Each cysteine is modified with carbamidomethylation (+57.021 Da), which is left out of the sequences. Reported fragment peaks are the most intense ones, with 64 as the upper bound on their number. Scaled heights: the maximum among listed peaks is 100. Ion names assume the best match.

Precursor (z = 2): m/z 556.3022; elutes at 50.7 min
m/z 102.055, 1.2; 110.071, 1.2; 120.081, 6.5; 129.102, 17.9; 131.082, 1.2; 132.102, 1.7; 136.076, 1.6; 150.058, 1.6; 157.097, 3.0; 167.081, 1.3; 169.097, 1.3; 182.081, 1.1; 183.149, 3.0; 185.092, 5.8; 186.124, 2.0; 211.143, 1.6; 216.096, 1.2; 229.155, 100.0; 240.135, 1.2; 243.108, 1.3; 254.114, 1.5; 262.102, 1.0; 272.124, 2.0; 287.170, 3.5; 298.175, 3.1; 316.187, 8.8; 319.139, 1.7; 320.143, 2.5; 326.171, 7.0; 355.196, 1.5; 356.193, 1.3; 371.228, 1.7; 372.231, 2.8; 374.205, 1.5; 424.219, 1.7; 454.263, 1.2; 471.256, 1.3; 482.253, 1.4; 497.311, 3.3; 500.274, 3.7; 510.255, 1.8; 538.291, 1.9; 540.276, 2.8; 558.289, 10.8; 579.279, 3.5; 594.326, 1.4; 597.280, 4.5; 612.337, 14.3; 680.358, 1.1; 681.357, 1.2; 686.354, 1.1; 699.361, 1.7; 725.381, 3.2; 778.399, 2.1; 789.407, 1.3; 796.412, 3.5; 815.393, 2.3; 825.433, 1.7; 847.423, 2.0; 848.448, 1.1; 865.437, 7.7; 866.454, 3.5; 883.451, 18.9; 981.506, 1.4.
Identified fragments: y1 at 132.102; y2 at 229.155; y3 at 316.187; y5 at 500.274; y8 at 825.433; b3 at 287.170; b5 at 497.311; b6 at 612.337; b7 2+ at 355.196; b8 at 796.412; b9 at 883.451; y2-H2O at 211.143; y3-H2O at 298.175; y5-H2O at 482.253; y6-H2O at 597.280; b6-H2O at 594.326; b8-H2O at 778.399; b9-H2O at 865.437; a2 at 131.082; internal-PS-CO at 157.097; internal-PS-H2O at 167.081; internal-PS at 185.092; internal-GK at 186.124; internal-PSS-H2O at 254.114; internal-PSS at 272.124; internal-PLD at 326.171; internal-KPLD at 454.263; internal-PLDPS at 510.255
Match: TGKPLDPSSPL
Assignment confidence: very strong, 99%
Mods: none; Theoretical neutral mass: 1110.5921 Da; Explained intensity: 69%; Backbone bonds with an ion: 7 of 10; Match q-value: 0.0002; Protein: SH3 and multiple ankyrin repeat domains protein 3 (SHANK3, Q9BYB0)

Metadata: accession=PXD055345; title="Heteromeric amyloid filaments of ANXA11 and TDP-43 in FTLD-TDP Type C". Origin (species): Homo sapiens. Experimental condition: material: prefrontal cortex, sarkosyl-insoluble filament extract; clinical group: FTLD-TDP type C; extract: sarkosyl-insoluble, chymotrypsin digest; fraction: 2. Proteins were subjected to digestion with chymotrypsin. Spectra were acquired by HCD fragmentation; the instrument was Q Exactive Plus.